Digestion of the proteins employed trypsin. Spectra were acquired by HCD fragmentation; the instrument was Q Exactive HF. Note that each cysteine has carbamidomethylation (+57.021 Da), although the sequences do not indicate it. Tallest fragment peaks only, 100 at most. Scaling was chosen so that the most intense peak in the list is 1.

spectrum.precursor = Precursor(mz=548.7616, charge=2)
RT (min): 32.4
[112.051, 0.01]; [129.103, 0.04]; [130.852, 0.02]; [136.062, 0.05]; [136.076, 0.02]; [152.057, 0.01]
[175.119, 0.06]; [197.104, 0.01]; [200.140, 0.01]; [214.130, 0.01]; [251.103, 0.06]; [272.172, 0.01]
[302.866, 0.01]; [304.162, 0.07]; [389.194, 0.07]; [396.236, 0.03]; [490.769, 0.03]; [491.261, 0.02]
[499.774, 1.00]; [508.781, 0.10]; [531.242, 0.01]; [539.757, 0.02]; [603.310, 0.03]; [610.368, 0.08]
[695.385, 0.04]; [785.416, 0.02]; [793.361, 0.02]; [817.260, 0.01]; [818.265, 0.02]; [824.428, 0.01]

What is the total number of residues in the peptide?
The peptide is 9 residues long.

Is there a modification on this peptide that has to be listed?
Yes, phosphorylation on S4.

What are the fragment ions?
y1 at 175.12 | b2-NH3 at 197.10 | b2 at 214.13 | y2 at 304.16 | b4-H3PO4 at 396.24 | parent-H3PO4^2+ at 499.77 | parent-H2O^2+ at 539.76 | y5 at 603.31 | b7-H3PO4 at 695.39 | y7-H3PO4 at 785.42 | b7 at 793.36 | b8-H3PO4 at 824.43

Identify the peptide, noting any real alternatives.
{"GRLS[Phospho]GIEER": "99%"}

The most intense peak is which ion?
The peak at m/z 499.774 is the ion parent-H3PO4^2+, which here means the whole peptide after loss of phosphoric acid.

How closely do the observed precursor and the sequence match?
Error in ppm: +1.1 (calculated m/z 548.7610).